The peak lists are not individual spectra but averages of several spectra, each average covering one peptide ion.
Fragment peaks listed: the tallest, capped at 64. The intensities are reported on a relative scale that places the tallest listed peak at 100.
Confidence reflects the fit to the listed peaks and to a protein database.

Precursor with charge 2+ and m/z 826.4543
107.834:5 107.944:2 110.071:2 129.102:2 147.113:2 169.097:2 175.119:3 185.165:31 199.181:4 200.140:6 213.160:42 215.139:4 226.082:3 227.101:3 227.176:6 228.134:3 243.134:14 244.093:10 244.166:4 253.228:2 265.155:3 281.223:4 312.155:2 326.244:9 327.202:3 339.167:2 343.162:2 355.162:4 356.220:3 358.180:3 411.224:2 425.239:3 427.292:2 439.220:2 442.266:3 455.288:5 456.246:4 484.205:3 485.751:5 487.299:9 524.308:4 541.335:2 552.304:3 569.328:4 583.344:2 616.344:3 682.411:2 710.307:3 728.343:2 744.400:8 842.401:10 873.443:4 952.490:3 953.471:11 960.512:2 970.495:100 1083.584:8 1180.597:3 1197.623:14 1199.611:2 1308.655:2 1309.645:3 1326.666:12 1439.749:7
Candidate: VLLENIPEQESRPK (prob. 0.99)
Modified residues: none | Chemical formula: C72H122N20O24 | Calculated monoisotopic mass: 1650.8941 Da | Matched intensity: 83% | From protein: Protein phosphatase CheZ (cheZ, P0A9H9) | Location: 166-179 | Residues whose order the peaks leave open: V1-L2, S11-R12
Assignments:
107.834 5 unassigned
107.944 2 unassigned
110.071 2 unassigned
129.102 2 y1-H2O
147.113 2 y1
169.097 2 unassigned
175.119 3 unassigned
185.165 31 a2
199.181 4 internal LL-CO
200.140 6 internal NI-CO
213.160 42 b2
215.139 4 internal LE-CO
226.082 3 internal EN-H2O
227.101 3 internal PE
227.176 6 internal LL
228.134 3 internal NI
243.134 14 internal LE
244.093 10 internal EN
244.166 4 y2
253.228 2 unassigned
265.155 3 unassigned
281.223 4 unassigned
312.155 2 unassigned
326.244 9 b3
327.202 3 unassigned
339.167 2 unassigned
343.162 2 unassigned
355.162 4 internal PEQ
356.220 3 internal LLE
358.180 3 unassigned
411.224 2 unassigned
425.239 3 unassigned
427.292 2 a4
439.220 2 unassigned
442.266 3 unassigned
455.288 5 b4
456.246 4 unassigned
484.205 3 internal PEQE
485.751 5 y8++
487.299 9 y4
524.308 4 unassigned
541.335 2 a5
552.304 3 b5-NH3
569.328 4 b5
583.344 2 unassigned
616.344 3 y5
682.411 2 b6
710.307 3 unassigned
728.343 2 unassigned
744.400 8 y6
842.401 10 unassigned
873.443 4 y7
952.490 3 y8-H2O
953.471 11 y8-NH3
960.512 2 unassigned
970.495 100 y8
1083.584 8 y9
1180.597 3 y10-NH3
1197.623 14 y10
1199.611 2 unassigned
1308.655 2 y11-H2O
1309.645 3 y11-NH3
1326.666 12 y11
1439.749 7 y12

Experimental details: The biological source of the sample is Escherichia coli. Fragmentation type: HCD.